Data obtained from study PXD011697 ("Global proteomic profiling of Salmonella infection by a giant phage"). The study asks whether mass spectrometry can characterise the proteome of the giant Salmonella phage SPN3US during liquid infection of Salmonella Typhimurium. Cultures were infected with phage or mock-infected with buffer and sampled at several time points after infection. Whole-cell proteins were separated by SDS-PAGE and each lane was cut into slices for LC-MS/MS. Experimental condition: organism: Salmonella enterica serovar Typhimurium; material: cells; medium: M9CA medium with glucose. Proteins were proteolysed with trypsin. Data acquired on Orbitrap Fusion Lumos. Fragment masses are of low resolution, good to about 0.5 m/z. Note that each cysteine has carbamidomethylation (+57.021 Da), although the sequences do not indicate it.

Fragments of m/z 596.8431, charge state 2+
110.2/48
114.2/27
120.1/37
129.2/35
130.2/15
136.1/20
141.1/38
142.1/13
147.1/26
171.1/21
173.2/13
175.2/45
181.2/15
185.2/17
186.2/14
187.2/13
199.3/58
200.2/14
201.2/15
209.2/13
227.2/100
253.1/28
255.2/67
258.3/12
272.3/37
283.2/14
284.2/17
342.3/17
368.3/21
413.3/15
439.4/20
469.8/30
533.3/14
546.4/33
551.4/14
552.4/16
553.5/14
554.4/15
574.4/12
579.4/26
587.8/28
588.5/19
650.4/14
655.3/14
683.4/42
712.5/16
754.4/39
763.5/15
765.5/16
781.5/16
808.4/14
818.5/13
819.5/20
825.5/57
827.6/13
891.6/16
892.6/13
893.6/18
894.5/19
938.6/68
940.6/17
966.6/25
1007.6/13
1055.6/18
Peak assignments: 110.2: imm(H) | 114.2: a1 | 142.1: b1 | 175.2: y1 | 227.2: a2 | 255.2: b2 | 342.3: y6²⁺ | 368.3: b3 | 413.3: y8²⁺ | 439.4: b4 | 469.8: y9²⁺ | 546.4: y5 | 587.8: precursor-H2O²⁺ | 683.4: y6 | 754.4: y7 | 808.4: y8-NH3 | 818.5: b8 | 825.5: y8 | 938.6: y9
Likeliest peptide: (ac)-VIIAAHGNSLR, 0.80
Measured neutral mass: 1191.672 Da